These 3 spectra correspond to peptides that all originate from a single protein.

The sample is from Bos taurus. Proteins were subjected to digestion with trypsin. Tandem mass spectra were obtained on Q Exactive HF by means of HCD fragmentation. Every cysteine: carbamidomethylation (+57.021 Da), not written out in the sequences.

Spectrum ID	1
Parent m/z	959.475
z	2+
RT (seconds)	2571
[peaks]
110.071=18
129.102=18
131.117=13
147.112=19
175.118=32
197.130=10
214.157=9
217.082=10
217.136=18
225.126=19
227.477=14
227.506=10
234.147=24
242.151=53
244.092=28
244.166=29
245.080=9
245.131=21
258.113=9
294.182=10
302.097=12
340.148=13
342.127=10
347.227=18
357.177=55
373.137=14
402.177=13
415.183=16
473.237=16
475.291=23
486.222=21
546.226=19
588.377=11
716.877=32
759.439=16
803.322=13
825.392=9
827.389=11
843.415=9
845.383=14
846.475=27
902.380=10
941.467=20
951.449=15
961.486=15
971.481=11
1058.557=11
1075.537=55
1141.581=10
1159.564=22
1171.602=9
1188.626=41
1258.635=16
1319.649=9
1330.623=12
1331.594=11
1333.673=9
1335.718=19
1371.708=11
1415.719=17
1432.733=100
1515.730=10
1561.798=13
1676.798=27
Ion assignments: 147.112 [y1 +K]; 234.147 [y2 +S]; 347.227 [y3 +L]; 475.291 [y4 +Q]; 588.377 [y5 +I]; 759.439 [y7 +GN]; 846.475 [y8 +S]; 1075.537 [y10 +DN]; 1188.626 [y11 +L]; 1432.733 [y13 +PF]; 716.877 [y13(2+)]; 1561.798 [y14 +E]; 1676.798 [y15 +D]; 242.151 [b2 +LQ]; 357.177 [b3 +D]; 486.222 [b4 +E]; 843.415 [b7 +PFL]; 129.102 [y1-H2O]; 1171.602 [y11-NH3]; 1415.719 [y13-NH3]; 225.126 [b2-NH3]; 340.148 [b3-NH3]; 214.157 [a2]; 217.082 [DE-CO internal]; 217.136 [PF-CO internal]; 244.092 [QD internal]; 245.080 [DE internal]; 245.131 [PF internal]; 373.137 [QDE internal]; 473.237 [PFLD internal]
ID: LQDEPFLDNSGNIQLSK
Assignment confidence: confident
Competing matches: nothing close
Another precursor seems to contribute: IEGDMIVCAAYAHELPK/2 at m/z 958.97, with 244.166 [y2]; 415.183 [b4]; 546.226 [b5]; 1159.564 [y10]; 1258.635 [y11]; 1371.708 [y12]

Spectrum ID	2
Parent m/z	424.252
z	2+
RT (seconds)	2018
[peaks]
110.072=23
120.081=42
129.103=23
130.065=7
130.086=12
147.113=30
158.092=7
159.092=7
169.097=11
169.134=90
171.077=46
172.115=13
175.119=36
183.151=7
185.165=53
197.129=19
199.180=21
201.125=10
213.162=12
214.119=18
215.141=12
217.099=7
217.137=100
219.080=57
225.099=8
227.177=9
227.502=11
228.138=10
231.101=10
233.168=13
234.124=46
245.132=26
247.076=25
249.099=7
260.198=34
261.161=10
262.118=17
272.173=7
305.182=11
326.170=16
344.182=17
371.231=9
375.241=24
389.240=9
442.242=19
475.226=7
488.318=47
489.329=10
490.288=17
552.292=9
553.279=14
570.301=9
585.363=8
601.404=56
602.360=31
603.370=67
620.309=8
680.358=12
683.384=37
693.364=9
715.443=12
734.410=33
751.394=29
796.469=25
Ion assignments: 147.113 [y1 +K]; 260.198 [y2 +L]; 389.240 [y3 +E]; 490.288 [y4 +T]; 603.370 [y5 +L]; 734.410 [y6 +M]; 245.132 [b2 +LM]; 129.103 [y1-H2O]; 130.086 [y1-NH3]; 371.231 [y3-H2O]; 585.363 [y5-H2O]; 570.301 [b5-H2O]; 683.384 [b6-H2O]; 217.137 [a2]; 326.170 [LTE-H2O internal]; 344.182 [LTE internal]; 475.226 [MLTE internal]
ID: LMLTELK
Assignment confidence: confident
Competing matches: nothing close

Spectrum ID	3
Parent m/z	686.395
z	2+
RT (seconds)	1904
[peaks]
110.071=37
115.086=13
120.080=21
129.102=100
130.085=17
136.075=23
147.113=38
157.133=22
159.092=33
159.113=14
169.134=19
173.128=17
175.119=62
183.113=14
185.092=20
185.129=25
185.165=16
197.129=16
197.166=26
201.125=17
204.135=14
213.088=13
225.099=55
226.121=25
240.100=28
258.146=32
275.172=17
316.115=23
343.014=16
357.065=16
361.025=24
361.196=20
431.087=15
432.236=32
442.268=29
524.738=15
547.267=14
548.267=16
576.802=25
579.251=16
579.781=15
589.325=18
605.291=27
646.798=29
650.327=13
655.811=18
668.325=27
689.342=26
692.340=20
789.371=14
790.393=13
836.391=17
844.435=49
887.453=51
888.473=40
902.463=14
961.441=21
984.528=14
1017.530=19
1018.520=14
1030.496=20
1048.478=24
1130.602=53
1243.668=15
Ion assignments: 147.113 [y1 +K]; 275.172 [y2 +Q]; 589.325 [y5 +SNL]; 888.473 [y8 +DAI]; 1017.530 [y9 +E]; 1130.602 [y10 +L]; 1243.668 [y11 +I]; 984.528 [b9]; 129.102 [y1-H2O]; 130.085 [y1-NH3]; 258.146 [y2-NH3]
ID: KILEDAISNLQK
Assignment confidence: confident
Competing matches: nothing close

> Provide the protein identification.
Nesprin-2 (SYNE2, F1MF78).